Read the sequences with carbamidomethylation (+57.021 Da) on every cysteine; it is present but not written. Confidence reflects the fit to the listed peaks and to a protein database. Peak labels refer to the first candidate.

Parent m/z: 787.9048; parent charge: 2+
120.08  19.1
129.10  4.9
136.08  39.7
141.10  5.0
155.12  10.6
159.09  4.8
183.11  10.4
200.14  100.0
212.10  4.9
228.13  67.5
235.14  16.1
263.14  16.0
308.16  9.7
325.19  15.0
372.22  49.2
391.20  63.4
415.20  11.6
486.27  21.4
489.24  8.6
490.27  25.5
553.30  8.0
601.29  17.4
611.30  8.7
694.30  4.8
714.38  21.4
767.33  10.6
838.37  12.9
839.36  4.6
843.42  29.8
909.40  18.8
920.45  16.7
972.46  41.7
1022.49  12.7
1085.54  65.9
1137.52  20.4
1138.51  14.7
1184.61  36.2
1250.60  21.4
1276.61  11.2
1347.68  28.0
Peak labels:
  372.22 y4
  486.27 y5 +N
  601.29 y6 +D
  714.38 y7 +L
  843.42 y8 +E
  972.46 y9 +Q(+0.98)
  1085.54 y10 +L
  1184.61 y11 +V
  1347.68 y12 +Y
  228.13 b2 +NI
  391.20 b3 +Y
  490.27 b4 +V
  129.10 y1-H2O
  200.14 a2
  212.10 internal-NP
  235.14 internal-YV-CO
  263.14 internal-YV
  136.08 Y immonium
Candidates, best first:
* NIYVLQ(+0.98)ELDNPGAK, probability 99%
Modifications: deamidation on Q6
Source protein: X-ray repair cross-complementing protein 6 (XRCC6, P12956)
Order not shown by the fragments: N1-I2, P11-K14

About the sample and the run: Derived from Homo sapiens. Proteins were digested with trypsin. MS2 fragmentation method: HCD.